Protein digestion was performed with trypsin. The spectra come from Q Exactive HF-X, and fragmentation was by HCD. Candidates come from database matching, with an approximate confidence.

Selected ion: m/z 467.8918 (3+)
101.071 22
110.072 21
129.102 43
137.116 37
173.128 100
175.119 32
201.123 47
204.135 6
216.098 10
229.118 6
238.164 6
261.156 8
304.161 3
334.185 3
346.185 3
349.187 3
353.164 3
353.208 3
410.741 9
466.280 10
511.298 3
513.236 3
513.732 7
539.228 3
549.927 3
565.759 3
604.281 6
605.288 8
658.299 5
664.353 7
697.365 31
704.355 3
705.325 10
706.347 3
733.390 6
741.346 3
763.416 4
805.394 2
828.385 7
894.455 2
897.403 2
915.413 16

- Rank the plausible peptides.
  SLASQSSDDHLNK, probability 99%

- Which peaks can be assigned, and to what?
  101.071: immonium Q
110.072: immonium H
129.102: y1-H2O
173.128: a2
201.123: b2
216.098: internal SQ
261.156: y2
511.298: y4
513.236: y9-H2O++
513.732: y9-NH3++
565.759: y10++
741.346: y6
828.385: y7
897.403: y8-H2O
915.413: y8

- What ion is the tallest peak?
  Peak m/z 173.128 -> a2: the first 2 residues (SL), charge 1+, minus CO.

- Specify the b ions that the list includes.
  b2.

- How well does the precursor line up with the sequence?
  Taking 467.8917 as the calculated m/z, the error equals +0.3 ppm.